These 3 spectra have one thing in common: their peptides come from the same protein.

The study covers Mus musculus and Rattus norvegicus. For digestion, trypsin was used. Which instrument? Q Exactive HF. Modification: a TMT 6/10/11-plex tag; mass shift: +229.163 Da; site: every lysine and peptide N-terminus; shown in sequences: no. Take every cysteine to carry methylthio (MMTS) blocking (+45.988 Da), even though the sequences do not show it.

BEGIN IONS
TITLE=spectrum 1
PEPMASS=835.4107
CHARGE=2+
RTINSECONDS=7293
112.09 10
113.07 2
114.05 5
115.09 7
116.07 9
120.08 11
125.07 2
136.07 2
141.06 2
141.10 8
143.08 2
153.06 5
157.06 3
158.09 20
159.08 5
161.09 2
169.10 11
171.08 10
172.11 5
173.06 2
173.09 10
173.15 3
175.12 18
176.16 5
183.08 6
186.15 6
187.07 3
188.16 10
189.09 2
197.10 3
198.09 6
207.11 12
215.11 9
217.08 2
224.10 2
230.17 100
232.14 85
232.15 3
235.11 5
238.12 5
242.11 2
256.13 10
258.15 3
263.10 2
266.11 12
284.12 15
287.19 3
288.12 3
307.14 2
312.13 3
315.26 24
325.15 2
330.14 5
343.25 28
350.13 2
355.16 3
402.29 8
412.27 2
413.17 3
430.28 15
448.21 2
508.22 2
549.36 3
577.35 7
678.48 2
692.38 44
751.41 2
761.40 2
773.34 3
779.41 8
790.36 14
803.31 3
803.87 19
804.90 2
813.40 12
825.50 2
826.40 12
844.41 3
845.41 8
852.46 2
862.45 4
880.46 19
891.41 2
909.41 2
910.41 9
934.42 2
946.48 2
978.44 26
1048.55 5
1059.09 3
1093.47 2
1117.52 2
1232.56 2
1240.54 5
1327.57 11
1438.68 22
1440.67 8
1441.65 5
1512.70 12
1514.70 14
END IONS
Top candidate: LSFDSTPASSTDGR
Confidence in the match: 99%
Peaks accounted for:
  112.09 imm R-NH3
  120.08 imm F
  141.06 internal AS-H2O
  141.10 internal PA-CO
  158.09 y1-NH3
  159.08 internal AS
  161.09 internal ST-CO
  169.10 internal PA
  171.08 internal ST-H2O
  173.06 internal DG
  175.12 y1
  189.09 internal ST
  207.11 internal SF-CO
  215.11 y2-NH3
  217.08 internal TD
  230.17 tag ion
  232.14 y2
  235.11 internal SF
  238.12 internal PAS-H2O
  256.13 internal PAS
  263.10 internal FD
  315.26 a1
  330.14 y3-NH3
  343.25 b1
  350.13 internal SFD
  402.29 a2
  412.27 b2-H2O
  430.28 b2
  448.21 y4
  549.36 a3
  577.35 b3
  692.38 b4
  751.41 a5
  761.40 b5-H2O
  773.34 y8-NH3
  779.41 b5
  790.36 y8
  826.40 parent-H2O²⁺
  852.46 a6
  862.45 b6-H2O
  880.46 b6
  891.41 y9
  978.44 y10
  1048.55 b8
  1093.47 y11
  1240.54 y12
  1327.57 y13
  1438.68 b12

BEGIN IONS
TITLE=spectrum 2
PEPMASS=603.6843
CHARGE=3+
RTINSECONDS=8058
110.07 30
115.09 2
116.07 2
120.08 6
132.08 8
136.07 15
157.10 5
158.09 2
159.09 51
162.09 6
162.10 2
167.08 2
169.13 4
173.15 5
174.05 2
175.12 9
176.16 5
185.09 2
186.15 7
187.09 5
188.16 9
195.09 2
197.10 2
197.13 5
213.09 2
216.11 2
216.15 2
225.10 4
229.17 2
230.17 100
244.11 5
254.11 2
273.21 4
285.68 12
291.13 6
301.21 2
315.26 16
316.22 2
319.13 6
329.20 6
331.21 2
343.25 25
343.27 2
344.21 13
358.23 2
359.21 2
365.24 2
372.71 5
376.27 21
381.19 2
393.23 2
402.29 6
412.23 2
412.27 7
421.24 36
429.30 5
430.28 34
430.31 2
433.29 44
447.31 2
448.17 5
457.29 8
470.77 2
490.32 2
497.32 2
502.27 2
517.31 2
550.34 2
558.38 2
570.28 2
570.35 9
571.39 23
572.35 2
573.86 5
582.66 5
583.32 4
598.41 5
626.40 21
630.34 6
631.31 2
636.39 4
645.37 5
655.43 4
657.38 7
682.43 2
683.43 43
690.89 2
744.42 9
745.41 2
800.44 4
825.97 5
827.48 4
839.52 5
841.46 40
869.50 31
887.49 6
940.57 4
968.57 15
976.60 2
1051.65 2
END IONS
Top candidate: LSPVGWVPSSHGK
Confidence in the match: 99%
Peaks accounted for:
  110.07 imm H
  157.10 internal VG
  159.09 imm W
  167.08 internal SP-H2O
  169.13 internal PV-CO
  185.09 internal SP
  195.09 internal HG
  197.10 internal SH-CO
  197.13 internal PV
  216.11 internal GW-CO
  225.10 internal SH
  230.17 tag ion
  244.11 internal GW
  285.68 y3²⁺
  315.26 a1
  329.20 y4²⁺
  343.25 b1
  372.71 y5²⁺
  376.27 y1
  402.29 a2
  412.23 y6-H2O²⁺
  412.27 b2-H2O
  421.24 y6²⁺
  430.28 b2
  433.29 y2
  470.77 y7²⁺
  570.35 y3
  598.41 a4
  626.40 b4
  655.43 a5
  657.38 y4
  683.43 b5
  744.42 y5
  841.46 y6
  869.50 b6
  940.57 a7
  968.57 b7

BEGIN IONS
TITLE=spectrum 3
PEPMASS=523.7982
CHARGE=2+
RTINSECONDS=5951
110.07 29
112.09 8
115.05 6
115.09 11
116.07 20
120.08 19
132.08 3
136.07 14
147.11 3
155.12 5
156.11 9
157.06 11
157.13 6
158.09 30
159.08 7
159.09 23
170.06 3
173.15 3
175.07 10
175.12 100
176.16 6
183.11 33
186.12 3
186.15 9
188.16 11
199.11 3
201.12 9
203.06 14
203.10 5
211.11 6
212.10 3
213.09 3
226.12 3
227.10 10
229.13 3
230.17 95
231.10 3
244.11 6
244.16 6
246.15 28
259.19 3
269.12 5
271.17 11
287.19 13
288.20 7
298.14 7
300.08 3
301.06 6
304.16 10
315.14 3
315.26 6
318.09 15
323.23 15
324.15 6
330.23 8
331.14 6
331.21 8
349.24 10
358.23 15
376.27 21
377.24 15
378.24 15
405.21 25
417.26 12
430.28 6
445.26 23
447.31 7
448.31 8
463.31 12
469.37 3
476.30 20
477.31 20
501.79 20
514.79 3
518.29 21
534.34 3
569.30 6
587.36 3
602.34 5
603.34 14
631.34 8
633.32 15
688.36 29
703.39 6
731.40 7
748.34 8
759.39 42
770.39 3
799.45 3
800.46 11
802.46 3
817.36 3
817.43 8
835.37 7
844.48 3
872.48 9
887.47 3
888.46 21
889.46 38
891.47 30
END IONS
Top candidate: GASWGAIR
Confidence in the match: 99%
Peaks accounted for:
  112.09 imm R-NH3
  158.09 y1-NH3
  159.09 imm W
  175.12 y1
  230.17 tag ion
  259.19 a1
  271.17 y2-NH3
  287.19 b1
  288.20 y2
  315.14 internal WGA
  330.23 a2
  331.14 internal SWG
  358.23 b2
  417.26 a3
  445.26 b3
  514.79 parent-H2O²⁺
  602.34 y5
  603.34 a4
  631.34 b4
  688.36 b5
  731.40 a6
  759.39 b6
  844.48 a7
  872.48 b7

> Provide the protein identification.
Cdc42 effector protein 1 (Cdc42ep1, A1A5P0, Rattus norvegicus).

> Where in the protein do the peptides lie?
LSPVGWVPSSHGK (18-30), LSFDSTPASSTDGR (138-151), GASWGAIR (316-323).

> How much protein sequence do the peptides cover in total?
Coverage by residue: 35 of 388 (9%).